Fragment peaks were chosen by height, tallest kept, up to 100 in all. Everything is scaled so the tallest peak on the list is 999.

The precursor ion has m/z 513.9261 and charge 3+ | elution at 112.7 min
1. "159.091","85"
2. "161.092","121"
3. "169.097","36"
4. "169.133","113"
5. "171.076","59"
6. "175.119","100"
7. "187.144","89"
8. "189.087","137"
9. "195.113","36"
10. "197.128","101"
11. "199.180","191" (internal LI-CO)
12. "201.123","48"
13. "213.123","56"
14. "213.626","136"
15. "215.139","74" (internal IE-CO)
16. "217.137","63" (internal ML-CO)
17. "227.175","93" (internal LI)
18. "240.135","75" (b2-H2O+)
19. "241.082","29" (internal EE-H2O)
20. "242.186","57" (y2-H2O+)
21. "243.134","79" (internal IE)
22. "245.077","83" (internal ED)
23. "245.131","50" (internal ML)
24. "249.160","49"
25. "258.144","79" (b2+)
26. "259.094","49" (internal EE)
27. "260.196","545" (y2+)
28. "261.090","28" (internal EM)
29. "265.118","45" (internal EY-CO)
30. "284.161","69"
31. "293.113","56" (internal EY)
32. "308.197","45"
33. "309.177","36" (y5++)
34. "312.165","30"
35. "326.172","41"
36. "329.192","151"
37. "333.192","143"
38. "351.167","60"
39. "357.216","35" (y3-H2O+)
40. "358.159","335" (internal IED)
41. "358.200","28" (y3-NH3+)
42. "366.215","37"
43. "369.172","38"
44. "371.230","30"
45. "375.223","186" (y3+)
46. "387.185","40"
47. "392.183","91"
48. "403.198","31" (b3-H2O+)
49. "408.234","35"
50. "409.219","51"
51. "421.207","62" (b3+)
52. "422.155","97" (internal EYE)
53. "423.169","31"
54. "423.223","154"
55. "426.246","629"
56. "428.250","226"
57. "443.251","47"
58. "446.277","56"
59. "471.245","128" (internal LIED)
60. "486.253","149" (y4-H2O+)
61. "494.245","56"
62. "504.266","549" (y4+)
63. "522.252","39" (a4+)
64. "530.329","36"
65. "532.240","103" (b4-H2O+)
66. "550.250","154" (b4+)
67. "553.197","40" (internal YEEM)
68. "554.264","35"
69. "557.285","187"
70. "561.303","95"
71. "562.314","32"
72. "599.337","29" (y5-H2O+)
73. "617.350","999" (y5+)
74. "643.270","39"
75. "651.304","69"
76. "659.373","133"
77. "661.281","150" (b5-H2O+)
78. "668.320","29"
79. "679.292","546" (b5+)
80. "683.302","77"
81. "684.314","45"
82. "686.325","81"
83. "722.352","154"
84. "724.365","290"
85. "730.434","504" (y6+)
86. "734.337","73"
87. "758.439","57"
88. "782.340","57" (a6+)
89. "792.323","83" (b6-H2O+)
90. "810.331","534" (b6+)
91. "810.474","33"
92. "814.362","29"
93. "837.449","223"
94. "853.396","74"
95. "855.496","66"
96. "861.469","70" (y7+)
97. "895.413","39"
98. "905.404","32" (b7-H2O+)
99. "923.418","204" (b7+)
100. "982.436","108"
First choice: KEYEEMLIEDLK
Reliability: 0.98
Alternative assignments: -
Modified residues: none
Intensity explained: 56%
Bond coverage: 9 of 11
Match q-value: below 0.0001
From protein: Glutamate--tRNA ligase (gltX, O67271)
Residues: 52-63
Taxon: Aquifex aeolicus
Order not fixed by the main ion series: K1-E2, L11-K12
Further peaks fit a co-eluting peptide: APMPPIDMEMPPGR/3 at m/z 513.58, with b2+ at 169.097 | y1+ at 175.119 | y3+ at 329.192 | y4+ at 426.246 | b5+ at 494.245 | y5+ at 557.285 | y6+ at 686.325 | b7+ at 722.352 | b8+ at 853.396 | b9+ at 982.436

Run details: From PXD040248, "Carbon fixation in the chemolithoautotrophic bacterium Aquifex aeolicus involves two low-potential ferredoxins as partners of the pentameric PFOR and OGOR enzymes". The sample originates from Aquifex aeolicus. Experimental condition: strain: VF5; material: cells; medium: SME mineral medium with thiosulfate under H2/CO2; time: late exponential phase; extract: total protein extract (5% SDS), S-Trap digestion. The digestion used trypsin. Recorded with HCD fragmentation (instrument: Q Exactive).